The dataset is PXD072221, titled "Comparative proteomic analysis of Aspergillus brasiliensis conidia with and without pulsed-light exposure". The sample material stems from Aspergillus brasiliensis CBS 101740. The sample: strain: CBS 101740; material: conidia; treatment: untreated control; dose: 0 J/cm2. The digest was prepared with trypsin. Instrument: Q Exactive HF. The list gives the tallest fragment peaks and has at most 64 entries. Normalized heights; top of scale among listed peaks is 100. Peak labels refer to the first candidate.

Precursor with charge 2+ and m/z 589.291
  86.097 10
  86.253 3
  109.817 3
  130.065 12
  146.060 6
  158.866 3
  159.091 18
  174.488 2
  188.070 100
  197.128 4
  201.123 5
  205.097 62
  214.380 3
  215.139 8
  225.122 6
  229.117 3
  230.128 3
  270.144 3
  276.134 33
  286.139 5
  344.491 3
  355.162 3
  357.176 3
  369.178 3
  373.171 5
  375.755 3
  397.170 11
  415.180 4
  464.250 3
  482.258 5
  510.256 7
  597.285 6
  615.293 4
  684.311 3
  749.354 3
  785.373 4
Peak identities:
ion	m/z
y(1)	205.097
y(2)	276.134
b(4)	415.180
b(6)	615.293
b(2)-H2O	225.122
b(4)-H2O	397.170
b(5)-H2O	510.256
b(6)-H2O	597.285
b(7)-H2O	684.311
b(8)-H2O	785.373
a(2)	215.139
internal-LS	201.123
internal-LD	229.117
internal-LDG	286.139
internal-DGLS	373.171
L/I immonium	86.097
W immonium	159.091
Likeliest peptide: ELDGLSSTVAW 90%
Modifications: none; Molecular formula: C52H80N12O19; Matched intensity: 53%; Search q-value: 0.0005